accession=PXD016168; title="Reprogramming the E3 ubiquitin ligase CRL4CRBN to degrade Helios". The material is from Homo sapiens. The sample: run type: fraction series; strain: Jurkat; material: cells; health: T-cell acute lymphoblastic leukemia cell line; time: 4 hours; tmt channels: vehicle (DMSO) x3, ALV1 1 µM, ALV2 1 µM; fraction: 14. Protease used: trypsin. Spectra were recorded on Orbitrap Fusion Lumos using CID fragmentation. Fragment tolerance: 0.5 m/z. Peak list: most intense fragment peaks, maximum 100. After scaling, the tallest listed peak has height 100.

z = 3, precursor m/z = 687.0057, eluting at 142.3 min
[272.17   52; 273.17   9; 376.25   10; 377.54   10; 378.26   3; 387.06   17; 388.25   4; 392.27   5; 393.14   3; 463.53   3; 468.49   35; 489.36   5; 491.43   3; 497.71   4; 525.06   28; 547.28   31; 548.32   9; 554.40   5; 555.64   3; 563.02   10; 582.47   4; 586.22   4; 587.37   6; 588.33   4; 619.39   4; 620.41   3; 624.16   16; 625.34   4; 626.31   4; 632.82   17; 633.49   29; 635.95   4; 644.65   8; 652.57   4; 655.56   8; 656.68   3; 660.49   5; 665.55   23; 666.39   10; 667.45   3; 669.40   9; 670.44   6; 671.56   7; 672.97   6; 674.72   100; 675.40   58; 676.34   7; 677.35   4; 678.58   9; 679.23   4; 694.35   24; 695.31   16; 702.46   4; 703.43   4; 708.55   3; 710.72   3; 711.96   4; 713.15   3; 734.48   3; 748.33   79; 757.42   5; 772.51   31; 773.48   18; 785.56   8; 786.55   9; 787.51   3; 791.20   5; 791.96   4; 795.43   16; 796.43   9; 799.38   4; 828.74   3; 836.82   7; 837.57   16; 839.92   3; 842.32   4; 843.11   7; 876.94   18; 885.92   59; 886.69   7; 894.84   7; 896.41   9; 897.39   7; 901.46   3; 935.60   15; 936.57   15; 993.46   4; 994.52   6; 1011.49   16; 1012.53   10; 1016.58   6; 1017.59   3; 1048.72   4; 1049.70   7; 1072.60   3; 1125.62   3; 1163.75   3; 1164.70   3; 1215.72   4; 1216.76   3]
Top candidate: [+229.1629]-DIQSVYLDTTFC[+57.0215]DPR (99%)
Mods: a TMT 6/10/11-plex tag on the N-terminus and carbamidomethylation on C12; Elemental formula: C87[13C]4H140N21[15N]O30S; Mass error: +1.1 ppm; Share of listed intensity explained: 40%; Bonds covered: 8 of 14; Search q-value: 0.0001; Protein: Protein artemis (DCLRE1C, Q96SD1); Protein positions: 158-172; Species: Homo sapiens; Residues the ladder does not order: D1-V5, C12-D13, P14-R15
Explained peaks: 272.17 is y2; 468.49 is b6++; 525.06 is b7++; 547.28 is y4; 548.32 is y4 iso1; 563.02 is y9++; 624.16 is b9-H2O++; 632.82 is b9++; 674.72 is b10-H2O++; 694.35 is y5; 772.51 is b5; 773.48 is b5 iso1; 795.43 is y6; 796.43 is y6 iso1; 896.41 is y7; 935.60 is b6; 1011.49 is y8; 1012.53 is y8 iso1; 1048.72 is b7; 1163.75 is b8